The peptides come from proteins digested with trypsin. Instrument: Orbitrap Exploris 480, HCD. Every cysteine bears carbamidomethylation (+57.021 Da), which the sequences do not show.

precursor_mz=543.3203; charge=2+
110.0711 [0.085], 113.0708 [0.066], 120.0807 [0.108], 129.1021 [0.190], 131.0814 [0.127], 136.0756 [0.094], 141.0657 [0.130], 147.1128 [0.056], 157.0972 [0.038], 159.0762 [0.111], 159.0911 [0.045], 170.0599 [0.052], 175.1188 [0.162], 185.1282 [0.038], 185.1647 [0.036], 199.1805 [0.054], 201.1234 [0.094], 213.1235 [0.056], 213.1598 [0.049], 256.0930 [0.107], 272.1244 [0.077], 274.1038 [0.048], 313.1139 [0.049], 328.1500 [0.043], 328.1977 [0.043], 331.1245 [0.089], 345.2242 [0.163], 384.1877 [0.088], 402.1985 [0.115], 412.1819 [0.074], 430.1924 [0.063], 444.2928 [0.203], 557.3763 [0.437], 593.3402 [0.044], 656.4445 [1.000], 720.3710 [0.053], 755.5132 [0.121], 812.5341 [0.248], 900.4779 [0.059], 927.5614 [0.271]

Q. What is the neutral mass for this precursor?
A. 1084.626 Da; that is (m/z − 1.00728) times 2.

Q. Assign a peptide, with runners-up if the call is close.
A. GTDGVVLVGIR - 0.99

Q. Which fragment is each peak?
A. 656.4445 is y6 | 557.3763 is y5 | 927.5614 is y9 | 812.5341 is y8 | 444.2928 is y4 | 129.1021 is internal-GV-CO | 345.2242 is y3 | 175.1188 is y1 | 141.0657 is b2-H2O | 131.0814 is a2 | 755.5132 is y7 | 402.1985 is a5 | 159.0762 is b2 | 256.0930 is b3-H2O | 331.1245 is b4 | 272.1244 is internal-DGV | 412.1819 is b5-H2O | 430.1924 is b5 | 213.1598 is internal-VL | 313.1139 is b4-H2O | 274.1038 is b3 | 328.1977 is y3-NH3 | 157.0972 is internal-GV | 185.1647 is internal-VL-CO

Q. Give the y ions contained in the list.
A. y1, y3, y4, y5, y6, y7, y8 and y9.

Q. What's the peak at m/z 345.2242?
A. m/z 345.2242 is identified as y3, representing the last 3 residues (GIR), charge 1+.

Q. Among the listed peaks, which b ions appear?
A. b2, b3, b4 and b5.

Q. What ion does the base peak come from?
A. m/z 656.4445, ion y6, the last 6 residues (VLVGIR), charge 1+.